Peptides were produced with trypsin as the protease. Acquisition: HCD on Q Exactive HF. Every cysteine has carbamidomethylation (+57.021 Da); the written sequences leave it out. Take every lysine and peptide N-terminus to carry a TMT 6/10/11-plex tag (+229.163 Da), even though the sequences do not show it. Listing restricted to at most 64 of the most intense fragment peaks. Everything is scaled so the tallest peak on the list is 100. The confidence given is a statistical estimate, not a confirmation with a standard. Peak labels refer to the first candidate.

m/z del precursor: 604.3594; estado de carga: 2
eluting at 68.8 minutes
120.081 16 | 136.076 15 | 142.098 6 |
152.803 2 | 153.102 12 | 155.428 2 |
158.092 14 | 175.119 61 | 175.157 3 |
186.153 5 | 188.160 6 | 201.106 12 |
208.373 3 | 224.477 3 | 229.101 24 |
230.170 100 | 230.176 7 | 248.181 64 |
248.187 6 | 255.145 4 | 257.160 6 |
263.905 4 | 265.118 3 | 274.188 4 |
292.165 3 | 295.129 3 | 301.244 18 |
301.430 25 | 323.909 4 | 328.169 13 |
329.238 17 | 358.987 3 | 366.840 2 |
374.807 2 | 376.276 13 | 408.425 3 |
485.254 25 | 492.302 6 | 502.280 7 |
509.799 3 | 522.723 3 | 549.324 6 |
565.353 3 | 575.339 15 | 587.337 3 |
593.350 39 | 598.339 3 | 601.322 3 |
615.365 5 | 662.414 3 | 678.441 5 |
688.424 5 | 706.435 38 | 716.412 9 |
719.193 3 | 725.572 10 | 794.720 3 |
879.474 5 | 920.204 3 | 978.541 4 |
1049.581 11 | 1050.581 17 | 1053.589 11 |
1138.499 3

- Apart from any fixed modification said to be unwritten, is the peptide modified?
  No reportable modification.

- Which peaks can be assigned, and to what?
  175.119 -> y1 +R; 274.188 -> y2 +V; 502.280 -> y4 +PM; 615.365 -> y5 +L; 716.412 -> y6 +T; 879.474 -> y7 +Y; 329.238 -> b1 +V; 492.302 -> b2 +Y; 593.350 -> b3 +T; 706.435 -> b4 +L; 158.092 -> y1-17; 257.160 -> y2-17; 485.254 -> y4-17; 598.339 -> y5-17; 575.339 -> b3-18; 688.424 -> b4-18; 301.244 -> a1; 565.353 -> a3; 678.441 -> a4; 328.169 -> int PMV; 136.076 -> imm Y; 230.170 -> tag ion

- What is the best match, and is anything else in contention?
  VYTLPMVR (99%)

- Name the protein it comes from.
  HECT-type E3 ubiquitin transferase (Herc1, E9PZP8), residues 4449 to 4456.

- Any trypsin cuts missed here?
  No.

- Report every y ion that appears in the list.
  y1, y2, y4, y5, y6 and y7.